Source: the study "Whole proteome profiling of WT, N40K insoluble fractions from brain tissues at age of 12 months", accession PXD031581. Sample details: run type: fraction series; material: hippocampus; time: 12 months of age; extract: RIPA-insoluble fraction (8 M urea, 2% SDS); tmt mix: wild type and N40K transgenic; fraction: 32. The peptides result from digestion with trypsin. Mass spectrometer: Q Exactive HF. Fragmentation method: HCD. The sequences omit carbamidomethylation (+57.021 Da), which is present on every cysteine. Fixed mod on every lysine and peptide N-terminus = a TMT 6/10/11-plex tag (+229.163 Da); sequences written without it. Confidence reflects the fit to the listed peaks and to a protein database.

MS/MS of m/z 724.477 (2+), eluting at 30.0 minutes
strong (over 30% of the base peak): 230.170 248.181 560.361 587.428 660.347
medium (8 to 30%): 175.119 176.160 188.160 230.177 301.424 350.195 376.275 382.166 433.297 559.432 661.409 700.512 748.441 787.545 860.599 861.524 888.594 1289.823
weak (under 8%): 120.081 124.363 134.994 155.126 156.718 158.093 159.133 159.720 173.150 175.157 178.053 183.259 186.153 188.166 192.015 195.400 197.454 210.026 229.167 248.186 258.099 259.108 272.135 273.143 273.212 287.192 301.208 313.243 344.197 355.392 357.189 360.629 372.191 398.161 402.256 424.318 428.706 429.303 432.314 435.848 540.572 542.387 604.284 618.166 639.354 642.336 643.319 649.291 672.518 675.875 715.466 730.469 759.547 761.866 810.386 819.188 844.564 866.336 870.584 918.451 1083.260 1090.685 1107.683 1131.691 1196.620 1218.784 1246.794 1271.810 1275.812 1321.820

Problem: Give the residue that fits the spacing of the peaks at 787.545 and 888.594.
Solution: The residue mass of threonine (T) is 101.048, which matches the gap of 101.049.

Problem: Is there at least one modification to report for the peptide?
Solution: Modifications to report: none.

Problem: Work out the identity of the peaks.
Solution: [(376.275, "y1"), (560.361, "y3"), (661.409, "y4"), (748.441, "y5"), (861.524, "y6"), (587.428, "b1"), (700.512, "b2"), (787.545, "b3"), (888.594, "b4"), (870.584, "b4-H2O"), (559.432, "a1"), (672.518, "a2"), (759.547, "a3"), (860.599, "a4"), (715.466, "precursor-H2O++"), (230.170, "intact tag")]

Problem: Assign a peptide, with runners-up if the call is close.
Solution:
  KLSTPSK (0.90)

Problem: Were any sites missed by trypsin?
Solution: Missed after K1; count 1.

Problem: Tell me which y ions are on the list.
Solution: y1, y3, y4, y5 and y6.

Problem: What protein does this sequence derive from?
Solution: Arf-GAP with GTPase, ANK repeat and PH domain-containing protein 2 (Agap2, Q3UHD9), residues 831 to 837.

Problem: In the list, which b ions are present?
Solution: b1, b2, b3 and b4.